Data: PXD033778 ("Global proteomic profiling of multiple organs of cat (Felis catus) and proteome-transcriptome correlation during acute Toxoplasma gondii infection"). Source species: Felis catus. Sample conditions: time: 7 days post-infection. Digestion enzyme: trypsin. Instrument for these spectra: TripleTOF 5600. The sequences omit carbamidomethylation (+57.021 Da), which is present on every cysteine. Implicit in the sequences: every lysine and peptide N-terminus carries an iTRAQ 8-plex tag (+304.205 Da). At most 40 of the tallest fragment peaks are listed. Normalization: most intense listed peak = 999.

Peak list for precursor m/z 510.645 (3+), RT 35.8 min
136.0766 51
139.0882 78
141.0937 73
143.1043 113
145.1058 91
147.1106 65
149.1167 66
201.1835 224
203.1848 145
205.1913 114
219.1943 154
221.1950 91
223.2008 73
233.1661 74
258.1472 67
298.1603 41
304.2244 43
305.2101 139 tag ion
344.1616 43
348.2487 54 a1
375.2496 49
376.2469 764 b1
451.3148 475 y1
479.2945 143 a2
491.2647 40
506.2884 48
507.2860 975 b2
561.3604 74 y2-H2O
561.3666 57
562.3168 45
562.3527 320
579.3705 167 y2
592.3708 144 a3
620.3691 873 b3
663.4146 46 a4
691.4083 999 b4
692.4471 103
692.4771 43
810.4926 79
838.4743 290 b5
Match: AMLAFLQK
Chance of being right: 99%
Mods: only the fixed ones | Elemental formula: C57[13C]14H120N16[15N]2O16S | Explained intensity: 68% | Bond coverage: 7 of 7 | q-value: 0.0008 | Order taken from the database: none